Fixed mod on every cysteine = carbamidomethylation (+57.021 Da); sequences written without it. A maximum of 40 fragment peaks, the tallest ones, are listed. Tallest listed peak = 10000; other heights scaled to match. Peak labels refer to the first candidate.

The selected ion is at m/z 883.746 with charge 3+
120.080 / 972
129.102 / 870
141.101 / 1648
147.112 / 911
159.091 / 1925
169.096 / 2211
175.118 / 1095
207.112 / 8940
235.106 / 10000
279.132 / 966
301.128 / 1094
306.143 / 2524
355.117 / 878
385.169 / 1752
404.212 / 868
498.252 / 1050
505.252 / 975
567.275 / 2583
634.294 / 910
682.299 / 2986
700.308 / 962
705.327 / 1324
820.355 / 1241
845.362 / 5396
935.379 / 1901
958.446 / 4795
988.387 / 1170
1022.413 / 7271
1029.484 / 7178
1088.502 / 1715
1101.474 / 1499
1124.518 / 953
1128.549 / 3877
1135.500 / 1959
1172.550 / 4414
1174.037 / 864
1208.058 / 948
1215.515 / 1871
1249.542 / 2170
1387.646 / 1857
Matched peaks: 147.112 -> y1 | 404.212 -> y3 | 567.275 -> y4 | 682.299 -> y5 | 845.362 -> y6 | 958.446 -> y7 | 1029.484 -> y8 | 1128.549 -> y9 | 1387.646 -> y11 | 1088.502 -> y18^2 | 1172.550 -> y20^2 | 1208.058 -> y21^2 | 235.106 -> b2 | 306.143 -> b3 | 129.102 -> y1-18 | 207.112 -> a2 | 141.101 -> int AP-28 | 169.096 -> int AP | 385.169 -> int PATD | 498.252 -> int PATDI | 120.080 -> immonium F
Best hit: SFAPATDISDKECVVALYDYQEK [good]
Modifications: only the fixed ones
Formula: C117H177N27O41S
Theoretical neutral mass: 2648.2316 Da
Intensity explained: 69%
Backbone bonds with an ion: 12 of 22
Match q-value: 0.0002
Observed mass: 2648.216 Da

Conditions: Species: Actinia fragacea. Digestion was done with trypsin. Run on Q Exactive HF.